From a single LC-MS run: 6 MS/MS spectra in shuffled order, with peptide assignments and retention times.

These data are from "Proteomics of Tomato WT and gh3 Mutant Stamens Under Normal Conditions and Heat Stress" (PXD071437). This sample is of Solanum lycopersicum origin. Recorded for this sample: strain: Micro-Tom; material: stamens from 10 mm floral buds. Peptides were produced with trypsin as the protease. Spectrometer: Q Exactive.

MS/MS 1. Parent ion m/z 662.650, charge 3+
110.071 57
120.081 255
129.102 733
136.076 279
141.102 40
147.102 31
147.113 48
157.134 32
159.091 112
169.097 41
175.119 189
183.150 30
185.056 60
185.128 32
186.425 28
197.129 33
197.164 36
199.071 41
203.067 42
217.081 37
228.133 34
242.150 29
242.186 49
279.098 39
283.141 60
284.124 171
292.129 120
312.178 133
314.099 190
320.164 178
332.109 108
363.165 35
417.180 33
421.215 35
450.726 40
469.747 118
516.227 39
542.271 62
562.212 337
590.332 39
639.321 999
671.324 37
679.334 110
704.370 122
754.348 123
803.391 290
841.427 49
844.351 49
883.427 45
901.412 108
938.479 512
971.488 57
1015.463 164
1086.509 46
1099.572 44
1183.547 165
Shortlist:
1. KLPADYDPANFDPTEHR - 0.99
What each peak is:
110.071 57 [imm H]
120.081 255 [imm F]
129.102 733 [unassigned]
136.076 279 [imm Y]
141.102 40 [internal PA-CO]
147.102 31 [unassigned]
147.113 48 [unassigned]
157.134 32 [unassigned]
159.091 112 [unassigned]
169.097 41 [internal PA]
175.119 189 [y1]
183.150 30 [unassigned]
185.056 60 [unassigned]
185.128 32 [unassigned]
186.425 28 [unassigned]
197.129 33 [b4-NH3++]
197.164 36 [unassigned]
199.071 41 [unassigned]
203.067 42 [unassigned]
217.081 37 [unassigned]
228.133 34 [unassigned]
242.150 29 [unassigned]
242.186 49 [b2]
279.098 39 [internal DY]
283.141 60 [internal PAN]
284.124 171 [internal PAD]
292.129 120 [unassigned]
312.178 133 [y2]
314.099 190 [unassigned]
320.164 178 [y5++]
332.109 108 [unassigned]
363.165 35 [unassigned]
417.180 33 [unassigned]
421.215 35 [unassigned]
450.726 40 [b8++]
469.747 118 [unassigned]
516.227 39 [unassigned]
542.271 62 [y4]
562.212 337 [internal PADYD]
590.332 39 [unassigned]
639.321 999 [y5]
671.324 37 [unassigned]
679.334 110 [unassigned]
704.370 122 [unassigned]
754.348 123 [y6]
803.391 290 [b7]
841.427 49 [unassigned]
844.351 49 [unassigned]
883.427 45 [b8-NH3]
901.412 108 [y7]
938.479 512 [unassigned]
971.488 57 [b9]
1015.463 164 [y8]
1086.509 46 [y9]
1099.572 44 [unassigned]
1183.547 165 [y10]
RT: 56.1 min

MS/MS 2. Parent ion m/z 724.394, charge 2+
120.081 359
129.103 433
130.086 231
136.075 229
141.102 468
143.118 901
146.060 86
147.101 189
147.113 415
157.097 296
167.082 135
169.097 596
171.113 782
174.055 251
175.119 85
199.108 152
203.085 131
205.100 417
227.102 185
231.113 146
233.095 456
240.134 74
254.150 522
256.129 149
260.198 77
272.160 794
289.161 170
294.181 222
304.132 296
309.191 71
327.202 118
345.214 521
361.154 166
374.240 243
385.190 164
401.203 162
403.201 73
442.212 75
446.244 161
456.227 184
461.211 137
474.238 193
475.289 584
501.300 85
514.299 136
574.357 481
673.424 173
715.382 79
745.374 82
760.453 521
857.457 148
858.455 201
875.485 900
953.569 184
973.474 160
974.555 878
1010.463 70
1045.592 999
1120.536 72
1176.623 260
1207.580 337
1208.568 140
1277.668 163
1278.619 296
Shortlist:
1. GITMAVDSVVTNLK - 0.99
What each peak is:
120.081 359 [unassigned]
129.103 433 [y1-H2O]
130.086 231 [y1-NH3]
136.075 229 [unassigned]
141.102 468 [unassigned]
143.118 901 [a2]
146.060 86 [unassigned]
147.101 189 [unassigned]
147.113 415 [y1]
157.097 296 [unassigned]
167.082 135 [unassigned]
169.097 596 [unassigned]
171.113 782 [b2]
174.055 251 [unassigned]
175.119 85 [unassigned]
199.108 152 [unassigned]
203.085 131 [internal MA]
205.100 417 [internal TM-CO]
227.102 185 [unassigned]
231.113 146 [unassigned]
233.095 456 [internal TM]
240.134 74 [unassigned]
254.150 522 [b3-H2O]
256.129 149 [unassigned]
260.198 77 [y2]
272.160 794 [b3]
289.161 170 [unassigned]
294.181 222 [unassigned]
304.132 296 [internal TMA]
309.191 71 [unassigned]
327.202 118 [unassigned]
345.214 521 [unassigned]
361.154 166 [unassigned]
374.240 243 [y3]
385.190 164 [b4-H2O]
401.203 162 [internal VDSV]
403.201 73 [b4]
442.212 75 [unassigned]
446.244 161 [a5]
456.227 184 [b5-H2O]
461.211 137 [unassigned]
474.238 193 [b5]
475.289 584 [y4]
501.300 85 [unassigned]
514.299 136 [y10-H2O++]
574.357 481 [y5]
673.424 173 [y6]
715.382 79 [parent-H2O++]
745.374 82 [unassigned]
760.453 521 [y7]
857.457 148 [unassigned]
858.455 201 [y8-NH3]
875.485 900 [y8]
953.569 184 [unassigned]
973.474 160 [unassigned]
974.555 878 [y9]
1010.463 70 [unassigned]
1045.592 999 [y10]
1120.536 72 [unassigned]
1176.623 260 [y11]
1207.580 337 [unassigned]
1208.568 140 [unassigned]
1277.668 163 [y12]
1278.619 296 [unassigned]
RT: 80.3 min

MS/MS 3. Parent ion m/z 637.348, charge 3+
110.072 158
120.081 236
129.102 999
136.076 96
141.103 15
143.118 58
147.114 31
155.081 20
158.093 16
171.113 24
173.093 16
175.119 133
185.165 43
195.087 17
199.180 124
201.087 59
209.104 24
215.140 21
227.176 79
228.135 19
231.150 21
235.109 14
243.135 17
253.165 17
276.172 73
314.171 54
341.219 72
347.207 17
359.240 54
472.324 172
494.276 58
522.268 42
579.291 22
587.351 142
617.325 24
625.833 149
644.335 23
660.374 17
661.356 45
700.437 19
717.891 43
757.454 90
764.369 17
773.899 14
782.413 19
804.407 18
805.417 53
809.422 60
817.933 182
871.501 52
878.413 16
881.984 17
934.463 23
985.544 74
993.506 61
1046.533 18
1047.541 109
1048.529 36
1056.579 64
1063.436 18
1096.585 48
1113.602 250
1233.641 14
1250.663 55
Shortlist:
1. FKAELAHGANNGLDIALR - 0.99
What each peak is:
110.072 158 [imm H]
120.081 236 [imm F]
129.102 999 [unassigned]
136.076 96 [unassigned]
141.103 15 [unassigned]
143.118 58 [internal GL-CO]
147.114 31 [unassigned]
155.081 20 [unassigned]
158.093 16 [y1-NH3]
171.113 24 [internal GL]
173.093 16 [internal AE-CO]
175.119 133 [y1]
185.165 43 [unassigned]
195.087 17 [internal HG]
199.180 124 [unassigned]
201.087 59 [internal AE]
209.104 24 [internal AH]
215.140 21 [internal EL-CO]
227.176 79 [unassigned]
228.135 19 [unassigned]
231.150 21 [unassigned]
235.109 14 [unassigned]
243.135 17 [internal EL]
253.165 17 [unassigned]
276.172 73 [b2]
314.171 54 [internal AEL]
341.219 72 [unassigned]
347.207 17 [b3]
359.240 54 [y3]
472.324 172 [y4]
494.276 58 [unassigned]
522.268 42 [unassigned]
579.291 22 [unassigned]
587.351 142 [y5]
617.325 24 [y12-NH3++]
625.833 149 [y12++]
644.335 23 [unassigned]
660.374 17 [b6]
661.356 45 [y13++]
700.437 19 [y6]
717.891 43 [y14++]
757.454 90 [y7]
764.369 17 [unassigned]
773.899 14 [y15-NH3++]
782.413 19 [y15++]
804.407 18 [unassigned]
805.417 53 [unassigned]
809.422 60 [y16-NH3++]
817.933 182 [y16++]
871.501 52 [y8]
878.413 16 [unassigned]
881.984 17 [y17++]
934.463 23 [unassigned]
985.544 74 [y9]
993.506 61 [unassigned]
1046.533 18 [unassigned]
1047.541 109 [unassigned]
1048.529 36 [unassigned]
1056.579 64 [y10]
1063.436 18 [unassigned]
1096.585 48 [y11-NH3]
1113.602 250 [y11]
1233.641 14 [y12-NH3]
1250.663 55 [y12]
RT: 61.6 min

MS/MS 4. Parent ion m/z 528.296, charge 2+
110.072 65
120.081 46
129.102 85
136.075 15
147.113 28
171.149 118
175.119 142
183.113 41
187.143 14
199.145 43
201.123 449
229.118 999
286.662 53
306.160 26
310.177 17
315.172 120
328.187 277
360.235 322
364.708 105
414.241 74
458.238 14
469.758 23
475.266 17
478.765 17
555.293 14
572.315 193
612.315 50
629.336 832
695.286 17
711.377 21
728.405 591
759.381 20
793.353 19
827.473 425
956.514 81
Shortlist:
1. VEVVGPDGKR - 0.99
What each peak is:
110.072 65 [unassigned]
120.081 46 [unassigned]
129.102 85 [unassigned]
136.075 15 [unassigned]
147.113 28 [unassigned]
171.149 118 [internal VV-CO]
175.119 142 [y1]
183.113 41 [unassigned]
187.143 14 [unassigned]
199.145 43 [internal VV]
201.123 449 [a2]
229.118 999 [b2]
286.662 53 [y5++]
306.160 26 [unassigned]
310.177 17 [b3-H2O]
315.172 120 [y6++]
328.187 277 [b3]
360.235 322 [y3]
364.708 105 [y7++]
414.241 74 [y8++]
458.238 14 [y4-NH3]
469.758 23 [y9-H2O++]
475.266 17 [y4]
478.765 17 [y9++]
555.293 14 [y5-NH3]
572.315 193 [y5]
612.315 50 [y6-NH3]
629.336 832 [y6]
695.286 17 [unassigned]
711.377 21 [y7-NH3]
728.405 591 [y7]
759.381 20 [unassigned]
793.353 19 [unassigned]
827.473 425 [y8]
956.514 81 [y9]
RT: 27.1 min

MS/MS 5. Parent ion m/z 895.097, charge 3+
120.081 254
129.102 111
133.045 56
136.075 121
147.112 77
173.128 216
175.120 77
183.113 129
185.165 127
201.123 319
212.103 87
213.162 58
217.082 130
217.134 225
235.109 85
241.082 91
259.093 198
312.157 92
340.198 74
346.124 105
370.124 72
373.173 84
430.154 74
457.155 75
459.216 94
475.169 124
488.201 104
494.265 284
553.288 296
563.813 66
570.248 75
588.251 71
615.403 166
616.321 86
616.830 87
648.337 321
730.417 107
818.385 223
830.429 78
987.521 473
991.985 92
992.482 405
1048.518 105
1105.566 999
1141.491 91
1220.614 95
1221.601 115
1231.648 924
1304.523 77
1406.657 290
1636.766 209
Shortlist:
1. ISEEEISFLTQGEDPYDDNVVRK - 0.99
What each peak is:
120.081 254 [imm F]
129.102 111 [y1-H2O]
133.045 56 [unassigned]
136.075 121 [imm Y]
147.112 77 [y1]
173.128 216 [a2]
175.120 77 [unassigned]
183.113 129 [b2-H2O]
185.165 127 [unassigned]
201.123 319 [b2]
212.103 87 [unassigned]
213.162 58 [unassigned]
217.082 130 [internal SE]
217.134 225 [unassigned]
235.109 85 [internal SF]
241.082 91 [internal EE-H2O]
259.093 198 [internal EE]
312.157 92 [b3-H2O]
340.198 74 [unassigned]
346.124 105 [internal SEE]
370.124 72 [unassigned]
373.173 84 [unassigned]
430.154 74 [unassigned]
457.155 75 [unassigned]
459.216 94 [b4]
475.169 124 [internal SEEE]
488.201 104 [unassigned]
494.265 284 [unassigned]
553.288 296 [y9++]
563.813 66 [unassigned]
570.248 75 [b5-H2O]
588.251 71 [b5]
615.403 166 [y5]
616.321 86 [unassigned]
616.830 87 [unassigned]
648.337 321 [unassigned]
730.417 107 [y6]
818.385 223 [y14++]
830.429 78 [unassigned]
987.521 473 [unassigned]
991.985 92 [y17++]
992.482 405 [unassigned]
1048.518 105 [b9]
1105.566 999 [y9]
1141.491 91 [unassigned]
1220.614 95 [y10]
1221.601 115 [unassigned]
1231.648 924 [unassigned]
1304.523 77 [unassigned]
1406.657 290 [y12]
1636.766 209 [unassigned]
RT: 76.5 min

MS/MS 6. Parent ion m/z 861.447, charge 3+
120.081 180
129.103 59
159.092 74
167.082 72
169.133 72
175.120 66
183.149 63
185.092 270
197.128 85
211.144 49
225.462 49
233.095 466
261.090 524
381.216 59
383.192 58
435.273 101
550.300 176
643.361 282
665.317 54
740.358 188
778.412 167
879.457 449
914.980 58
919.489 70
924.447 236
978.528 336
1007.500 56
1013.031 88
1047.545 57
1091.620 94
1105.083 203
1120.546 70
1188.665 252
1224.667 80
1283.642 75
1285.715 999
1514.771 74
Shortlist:
1. EMLPSPVADKNDPPIVTLDDLFR - 0.99
What each peak is:
120.081 180 [imm F]
129.103 59 [unassigned]
159.092 74 [unassigned]
167.082 72 [internal PS-H2O]
169.133 72 [internal PV-CO]
175.120 66 [y1]
183.149 63 [internal LP-CO]
185.092 270 [internal PS]
197.128 85 [internal PV]
211.144 49 [internal LP]
225.462 49 [unassigned]
233.095 466 [a2]
261.090 524 [b2]
381.216 59 [internal PSPV]
383.192 58 [internal PVAD]
435.273 101 [y3]
550.300 176 [y4]
643.361 282 [y11++]
665.317 54 [unassigned]
740.358 188 [unassigned]
778.412 167 [y6]
879.457 449 [y7]
914.980 58 [y16++]
919.489 70 [unassigned]
924.447 236 [unassigned]
978.528 336 [y8]
1007.500 56 [unassigned]
1013.031 88 [y18++]
1047.545 57 [y19-H2O++]
1091.620 94 [y9]
1105.083 203 [y20++]
1120.546 70 [unassigned]
1188.665 252 [y10]
1224.667 80 [unassigned]
1283.642 75 [unassigned]
1285.715 999 [y11]
1514.771 74 [y13]
RT: 102.6 min